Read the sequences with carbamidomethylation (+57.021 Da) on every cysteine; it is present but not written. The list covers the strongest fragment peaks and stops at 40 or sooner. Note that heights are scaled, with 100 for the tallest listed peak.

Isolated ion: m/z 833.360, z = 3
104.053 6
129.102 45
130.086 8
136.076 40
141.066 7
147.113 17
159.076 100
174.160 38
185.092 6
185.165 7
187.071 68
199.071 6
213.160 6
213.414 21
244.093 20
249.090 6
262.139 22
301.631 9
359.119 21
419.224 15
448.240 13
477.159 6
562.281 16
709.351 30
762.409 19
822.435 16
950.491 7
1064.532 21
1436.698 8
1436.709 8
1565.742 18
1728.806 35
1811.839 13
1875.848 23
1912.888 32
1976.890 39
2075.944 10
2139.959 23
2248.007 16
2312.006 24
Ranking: {"DAGDYTM[+15.9949]YEDEKNQLFNSVDK": "99%"}
PTMs: oxidation on M7
Molecular formula: C106H156N26O42S
Calculated mass: 2497.0591 Da
Share of listed intensity explained: 83%
Observed mass: 2497.058 Da
Peptide ends: one end was not made by the enzyme
Identified fragments: 104.053 imm M; 129.102 y1-H2O; 130.086 y1-NH3; 136.076 imm Y; 147.113 y1; 159.076 a2; 187.071 b2; 244.093 b3; 249.090 internal TM[+15.9949]; 262.139 y2; 359.119 b4; 448.240 y4; 562.281 y5; 709.351 y6; 822.435 y7; 950.491 y8; 1064.532 y9; 1436.698 y12; 1565.742 y13; 1728.806 y14; 1811.839 y15-CH4SO; 1875.848 y15; 1912.888 y16-CH4SO; 1976.890 y16; 2075.944 y17-CH4SO; 2139.959 y17; 2248.007 y19-CH4SO; 2312.006 y19

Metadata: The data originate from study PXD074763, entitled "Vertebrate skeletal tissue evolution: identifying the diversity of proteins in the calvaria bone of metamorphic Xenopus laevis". Sample from Xenopus laevis. Conditions of this sample: material: calvaria bone (frontoparietal); time: stage NF60 (metamorphic tadpole). enzyme=trypsin. Instrument = Q Exactive HF-X. Fragments with a clear isotope pattern were recalculated as singly charged ions.